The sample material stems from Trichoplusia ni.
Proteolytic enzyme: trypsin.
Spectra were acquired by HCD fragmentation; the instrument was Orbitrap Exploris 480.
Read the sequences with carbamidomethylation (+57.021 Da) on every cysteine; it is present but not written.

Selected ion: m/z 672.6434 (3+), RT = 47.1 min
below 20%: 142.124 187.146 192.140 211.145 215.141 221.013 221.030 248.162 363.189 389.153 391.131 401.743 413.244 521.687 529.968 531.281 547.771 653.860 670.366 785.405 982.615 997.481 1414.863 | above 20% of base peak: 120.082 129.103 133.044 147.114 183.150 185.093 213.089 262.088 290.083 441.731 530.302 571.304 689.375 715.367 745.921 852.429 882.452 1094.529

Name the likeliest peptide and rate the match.
LTCEVDGFPDPDVHWTK
Probability: 0.99

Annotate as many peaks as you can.
y1 = 147.114, y2 = 248.162, y4 = 571.304, y5 = 670.366, y6 = 785.405, y7 = 882.452, y7^2 = 441.731, y8 = 997.481, y9 = 1094.529, y9^2 = 547.771, b2 = 215.141, y1-H2O = 129.103, a2 = 187.146, int. PD-CO = 185.093, int. PD = 213.089, int. TC = 262.088, int. CE = 290.083, int. CEV = 389.153, int. TCE = 391.131, F immonium = 120.082, C(cam) immonium = 133.044

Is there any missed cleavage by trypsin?
Zero.

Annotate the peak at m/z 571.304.
What appears at m/z 571.304 is y4, namely the last 4 residues (HWTK), charge 1+.